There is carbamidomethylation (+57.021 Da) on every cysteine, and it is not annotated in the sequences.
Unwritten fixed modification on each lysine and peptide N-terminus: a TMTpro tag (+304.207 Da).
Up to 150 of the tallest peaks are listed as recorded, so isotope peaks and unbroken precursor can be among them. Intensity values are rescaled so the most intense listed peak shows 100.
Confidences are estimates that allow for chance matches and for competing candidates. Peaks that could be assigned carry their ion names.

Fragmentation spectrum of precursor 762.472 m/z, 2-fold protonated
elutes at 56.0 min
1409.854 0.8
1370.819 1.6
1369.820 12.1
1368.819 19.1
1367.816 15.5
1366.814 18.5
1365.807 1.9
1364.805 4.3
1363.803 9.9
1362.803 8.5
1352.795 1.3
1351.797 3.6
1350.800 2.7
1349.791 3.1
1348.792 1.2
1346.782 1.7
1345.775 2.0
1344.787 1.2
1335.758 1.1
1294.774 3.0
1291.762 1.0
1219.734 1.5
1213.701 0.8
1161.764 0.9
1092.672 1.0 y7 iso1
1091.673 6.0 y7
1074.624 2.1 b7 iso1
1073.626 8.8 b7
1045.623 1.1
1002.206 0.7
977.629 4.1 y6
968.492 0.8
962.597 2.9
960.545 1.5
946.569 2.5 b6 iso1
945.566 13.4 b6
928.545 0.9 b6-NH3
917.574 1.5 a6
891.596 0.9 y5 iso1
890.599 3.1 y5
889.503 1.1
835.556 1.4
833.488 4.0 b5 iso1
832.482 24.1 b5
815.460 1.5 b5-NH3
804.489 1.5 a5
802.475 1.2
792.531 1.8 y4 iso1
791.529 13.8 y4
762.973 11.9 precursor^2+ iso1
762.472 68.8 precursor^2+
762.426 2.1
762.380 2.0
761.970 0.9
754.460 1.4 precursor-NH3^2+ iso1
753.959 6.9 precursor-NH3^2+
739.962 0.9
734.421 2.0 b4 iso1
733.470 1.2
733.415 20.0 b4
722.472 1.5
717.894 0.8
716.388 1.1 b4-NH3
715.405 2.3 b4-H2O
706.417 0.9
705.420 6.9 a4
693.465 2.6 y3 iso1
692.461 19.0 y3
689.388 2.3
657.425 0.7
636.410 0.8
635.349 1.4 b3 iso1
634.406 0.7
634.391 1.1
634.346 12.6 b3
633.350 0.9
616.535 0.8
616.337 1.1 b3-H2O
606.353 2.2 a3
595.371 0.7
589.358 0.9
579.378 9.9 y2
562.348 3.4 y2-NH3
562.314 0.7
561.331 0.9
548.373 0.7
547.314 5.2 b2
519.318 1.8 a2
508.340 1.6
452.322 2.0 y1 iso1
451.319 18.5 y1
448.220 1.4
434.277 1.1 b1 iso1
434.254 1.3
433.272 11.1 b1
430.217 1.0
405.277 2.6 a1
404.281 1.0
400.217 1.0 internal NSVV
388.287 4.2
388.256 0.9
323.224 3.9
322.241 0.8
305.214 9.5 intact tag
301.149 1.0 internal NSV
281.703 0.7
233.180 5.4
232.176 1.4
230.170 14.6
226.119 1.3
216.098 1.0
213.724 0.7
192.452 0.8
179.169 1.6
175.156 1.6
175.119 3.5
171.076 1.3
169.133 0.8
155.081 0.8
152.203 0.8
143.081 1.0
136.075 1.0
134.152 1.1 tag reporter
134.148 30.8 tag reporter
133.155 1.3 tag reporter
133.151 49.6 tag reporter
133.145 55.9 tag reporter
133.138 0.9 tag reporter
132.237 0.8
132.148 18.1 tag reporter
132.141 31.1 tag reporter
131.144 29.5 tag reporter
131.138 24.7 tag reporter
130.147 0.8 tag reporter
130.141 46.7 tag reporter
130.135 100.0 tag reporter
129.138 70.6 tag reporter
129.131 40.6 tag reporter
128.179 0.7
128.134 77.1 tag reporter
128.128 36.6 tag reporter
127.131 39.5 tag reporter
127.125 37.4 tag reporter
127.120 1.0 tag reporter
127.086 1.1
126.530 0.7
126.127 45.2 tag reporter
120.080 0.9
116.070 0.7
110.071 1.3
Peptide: QNSVVLQK
Estimated probability: 99%
Chemical formula: C55[13C]14H120N14[15N]4O19; Intensity explained: 83%; Cleavages seen: 7 of 7; Precursor neutral mass: 1522.929 Da; Residues the ladder does not order: none

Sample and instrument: The sample analysed here came from Homo sapiens. Protease: trypsin. Recorded with HCD fragmentation (instrument: Orbitrap Exploris 480).